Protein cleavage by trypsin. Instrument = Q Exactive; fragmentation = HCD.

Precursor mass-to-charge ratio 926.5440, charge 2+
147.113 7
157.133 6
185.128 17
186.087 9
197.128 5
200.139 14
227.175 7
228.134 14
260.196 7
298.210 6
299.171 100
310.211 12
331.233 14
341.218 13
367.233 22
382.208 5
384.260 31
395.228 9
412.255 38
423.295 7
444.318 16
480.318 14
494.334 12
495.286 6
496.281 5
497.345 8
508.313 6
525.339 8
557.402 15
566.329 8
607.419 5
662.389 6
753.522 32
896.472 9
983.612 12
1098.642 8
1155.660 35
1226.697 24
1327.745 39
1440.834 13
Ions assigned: b3 = 299.17; y13 = 1327.75; b4 = 412.26; y11 = 1155.66; y7 = 753.52; a4 = 384.26; y12 = 1226.70; b2 = 185.13; y4 = 444.32; y5 = 557.40; internal-NL-CO = 200.14; internal-NL = 228.13; y3 = 331.23; internal-NLL = 341.22; y14 = 1440.83; y9 = 983.61; internal-PVL = 310.21; internal-PVLLA = 494.33; internal-AN = 186.09; b4-NH3 = 395.23; y10 = 1098.64; b5 = 525.34; a5 = 497.35; y1 = 147.11; internal-LL = 227.18; internal-PVLL = 423.30; y2 = 260.20; b5-NH3 = 508.31; internal-LLA = 298.21; a2 = 157.13; internal-PVLLAL = 607.42; internal-PV = 197.13
Proposed peptide: LANLLTAGDTEPVLLALK (prob. 99%)
Mods: none | Chemical formula: C84H146N20O26 | Calculated monoisotopic mass: 1851.0717 Da | Precursor mass error: +0.9 ppm | Bond coverage: 14 of 17 | Neutral mass: 1851.073 Da | Cleavage: one end was not made by the enzyme